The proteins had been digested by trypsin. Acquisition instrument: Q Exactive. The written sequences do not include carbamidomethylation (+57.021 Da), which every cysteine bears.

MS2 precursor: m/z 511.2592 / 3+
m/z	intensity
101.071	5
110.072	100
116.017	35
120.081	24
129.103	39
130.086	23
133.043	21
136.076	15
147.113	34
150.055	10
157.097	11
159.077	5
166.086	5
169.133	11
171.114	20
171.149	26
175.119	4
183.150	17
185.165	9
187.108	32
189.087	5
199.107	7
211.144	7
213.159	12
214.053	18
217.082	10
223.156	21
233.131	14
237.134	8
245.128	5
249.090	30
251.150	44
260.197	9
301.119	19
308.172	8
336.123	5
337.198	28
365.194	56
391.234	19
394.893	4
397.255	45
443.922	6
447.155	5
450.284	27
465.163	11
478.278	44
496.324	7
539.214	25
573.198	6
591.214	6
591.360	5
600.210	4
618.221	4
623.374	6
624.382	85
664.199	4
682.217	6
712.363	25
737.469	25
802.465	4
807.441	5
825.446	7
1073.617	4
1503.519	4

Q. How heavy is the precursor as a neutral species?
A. 1530.756 Da, calculated as (m/z − 1.00728) × 3.

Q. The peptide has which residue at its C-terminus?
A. Lysine, symbol K.

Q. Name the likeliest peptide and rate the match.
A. TM(ox)SEGCLLGAVHLK
Match confidence: 0.99

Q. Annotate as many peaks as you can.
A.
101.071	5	?
110.072	100	imm H
116.017	35	?
120.081	24	?
129.103	39	y1-H2O
130.086	23	y1-NH3
133.043	21	imm C(cam)
136.076	15	?
147.113	34	y1
150.055	10	?
157.097	11	?
159.077	5	?
166.086	5	?
169.133	11	?
171.114	20	?
171.149	26	?
175.119	4	?
183.150	17	?
185.165	9	?
187.108	32	?
189.087	5	?
199.107	7	?
211.144	7	?
213.159	12	?
214.053	18	?
217.082	10	?
223.156	21	?
233.131	14	?
237.134	8	?
245.128	5	?
249.090	30	b2
251.150	44	?
260.197	9	y2
301.119	19	?
308.172	8	int. AVH
336.123	5	b3
337.198	28	?
365.194	56	int. GAVH
391.234	19	?
394.893	4	?
397.255	45	y3
443.922	6	?
447.155	5	b4-H2O
450.284	27	?
465.163	11	b4
478.278	44	?
496.324	7	y4
539.214	25	?
573.198	6	?
591.214	6	?
591.360	5	?
600.210	4	?
618.221	4	b6-CH4SO
623.374	6	?
624.382	85	y6
664.199	4	?
682.217	6	b6
712.363	25	?
737.469	25	y7
802.465	4	?
807.441	5	?
825.446	7	?
1073.617	4	?
1503.519	4	?

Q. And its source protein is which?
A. Uncharacterized protein (TPHV1_370014, A0A0B7GUZ9, Treponema phagedenis), residues 283 to 296.